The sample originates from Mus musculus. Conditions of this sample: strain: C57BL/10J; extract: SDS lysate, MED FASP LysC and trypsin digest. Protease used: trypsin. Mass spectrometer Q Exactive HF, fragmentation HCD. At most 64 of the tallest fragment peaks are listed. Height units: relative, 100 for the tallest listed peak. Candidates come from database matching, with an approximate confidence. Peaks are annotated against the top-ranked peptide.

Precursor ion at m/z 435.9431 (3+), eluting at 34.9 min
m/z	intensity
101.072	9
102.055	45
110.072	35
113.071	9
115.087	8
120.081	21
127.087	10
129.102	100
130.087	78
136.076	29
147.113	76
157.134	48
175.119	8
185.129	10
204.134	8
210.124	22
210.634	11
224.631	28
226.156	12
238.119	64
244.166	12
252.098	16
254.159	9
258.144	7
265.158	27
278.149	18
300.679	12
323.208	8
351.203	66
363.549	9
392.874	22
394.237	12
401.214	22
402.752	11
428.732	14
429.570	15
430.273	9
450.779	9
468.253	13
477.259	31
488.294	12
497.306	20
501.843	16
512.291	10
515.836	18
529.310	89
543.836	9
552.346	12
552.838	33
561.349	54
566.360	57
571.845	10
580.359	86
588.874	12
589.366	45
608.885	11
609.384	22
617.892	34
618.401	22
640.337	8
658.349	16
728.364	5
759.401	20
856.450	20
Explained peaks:
147.113,y1
561.349,y9++
617.892,y10++
185.129,b2
402.752,b7++
515.836,b9++
580.359,b10++
129.102,y1-H2O
130.087,y1-NH3
258.144,y2-H2O
552.346,y9-H2O++
552.838,y9-NH3++
608.885,y10-H2O++
609.384,y10-NH3++
394.237,b7-NH3++
450.779,b8-NH3++
571.845,b10-NH3++
157.134,a2
102.055,imm E
110.072,imm H
Possible sequences:
1. ALGRLHRLLEK 99%
Modifications: none
Monoisotopic mass: 1304.8041 Da
Cleavages seen: 5 of 10
Source protein: Vesicular glutamate transporter 1 (Slc17a7, Q3TXX4)
Location: 15-25
Organism: Mus musculus
Neutral mass: 1304.807 Da
Stretches of unproven order: G3-R7